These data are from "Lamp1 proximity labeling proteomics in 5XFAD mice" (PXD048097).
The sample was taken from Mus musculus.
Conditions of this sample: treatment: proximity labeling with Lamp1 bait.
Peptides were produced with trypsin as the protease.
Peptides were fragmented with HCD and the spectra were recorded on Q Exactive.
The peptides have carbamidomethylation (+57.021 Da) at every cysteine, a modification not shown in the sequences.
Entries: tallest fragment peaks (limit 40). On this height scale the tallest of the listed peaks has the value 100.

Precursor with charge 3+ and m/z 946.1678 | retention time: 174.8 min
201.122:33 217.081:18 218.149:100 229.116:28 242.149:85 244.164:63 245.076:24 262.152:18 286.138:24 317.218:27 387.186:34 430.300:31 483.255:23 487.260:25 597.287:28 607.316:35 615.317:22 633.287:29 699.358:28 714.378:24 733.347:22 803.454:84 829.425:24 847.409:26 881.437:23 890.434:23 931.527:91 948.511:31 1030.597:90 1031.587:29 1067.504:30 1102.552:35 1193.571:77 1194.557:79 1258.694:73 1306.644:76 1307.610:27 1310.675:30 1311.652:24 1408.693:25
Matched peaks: 218.149 -> y2, 931.527 -> y8, 1030.597 -> y9, 242.149 -> b2, 803.454 -> b7, 1193.571 -> b10, 1306.644 -> b11, 1258.694 -> y11, 607.316 -> b5, 387.186 -> int(TGLD), 201.122 -> y2-NH3, 430.300 -> y4, 597.287 -> b10²⁺, 229.116 -> int(VE), 317.218 -> y3, 487.260 -> int(EMIL), 286.138 -> int(GLD)
Possible sequences:
1. LQVEHPVTECITGLDLVQEMILVAK picked at isotope +1 (toss-up)
Measured neutral mass: 2835.482 Da (M+1 peak)